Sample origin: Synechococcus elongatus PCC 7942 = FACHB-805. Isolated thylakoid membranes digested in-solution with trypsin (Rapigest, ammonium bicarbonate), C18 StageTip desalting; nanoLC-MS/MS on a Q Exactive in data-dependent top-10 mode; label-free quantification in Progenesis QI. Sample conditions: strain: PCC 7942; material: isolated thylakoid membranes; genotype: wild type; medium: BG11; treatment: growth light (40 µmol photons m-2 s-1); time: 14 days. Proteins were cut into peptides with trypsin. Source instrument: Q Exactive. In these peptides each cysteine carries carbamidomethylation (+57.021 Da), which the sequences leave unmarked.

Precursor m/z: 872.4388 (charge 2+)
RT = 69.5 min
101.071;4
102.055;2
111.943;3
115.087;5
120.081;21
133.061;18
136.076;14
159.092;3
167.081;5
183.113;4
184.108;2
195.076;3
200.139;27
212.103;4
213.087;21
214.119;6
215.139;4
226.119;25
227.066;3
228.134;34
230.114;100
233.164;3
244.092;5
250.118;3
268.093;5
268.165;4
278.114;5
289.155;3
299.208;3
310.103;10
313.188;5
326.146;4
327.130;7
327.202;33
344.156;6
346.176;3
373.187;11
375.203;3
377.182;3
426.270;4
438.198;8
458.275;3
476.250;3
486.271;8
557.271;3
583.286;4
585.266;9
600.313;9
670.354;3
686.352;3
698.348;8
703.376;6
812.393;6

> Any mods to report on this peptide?
None.

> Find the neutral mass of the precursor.
The m/z less the proton mass (1.00728), all multiplied by 2, is 1742.863 Da.

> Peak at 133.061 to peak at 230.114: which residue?
The residue mass of proline (P) is 97.053, which matches the gap of 97.053.

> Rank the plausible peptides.
1) NLVVNYPDPQFLNPN: 0.99

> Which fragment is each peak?
133.061 -> y1 +N | 230.114 -> y2 +P | 344.156 -> y3 +N | 228.134 -> b2 +NL | 327.202 -> b3 +V | 426.270 -> b4 +V | 703.376 -> b6 +NY | 212.103 -> y2-18 | 213.087 -> y2-17 | 326.146 -> y3-18 | 327.130 -> y3-17 | 812.393 -> y7-17 | 686.352 -> b6-17 | 200.139 -> a2 | 299.208 -> a3 | 214.119 -> internal VN | 226.119 -> internal PQ | 250.118 -> internal NY-28 | 278.114 -> internal NY | 313.188 -> internal VVN | 373.187 -> internal PQF | 375.203 -> internal FLN | 377.182 -> internal VNY | 438.198 -> internal PDPQ | 476.250 -> internal VVNY | 486.271 -> internal PQFL | 585.266 -> internal PDPQF | 600.313 -> internal PQFLN | 698.348 -> internal PDPQFL | 101.071 -> immonium Q | 120.081 -> immonium F | 136.076 -> immonium Y

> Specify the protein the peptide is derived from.
SLH domain-containing protein (sek0027, Q8GMR4), residues 182 to 196.

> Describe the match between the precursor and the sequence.
That is an error of +0.2 ppm, since the calculated m/z is 872.4387.

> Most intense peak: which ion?
Identity of m/z 230.114: y2 - the last 2 residues (PN), charge 1+.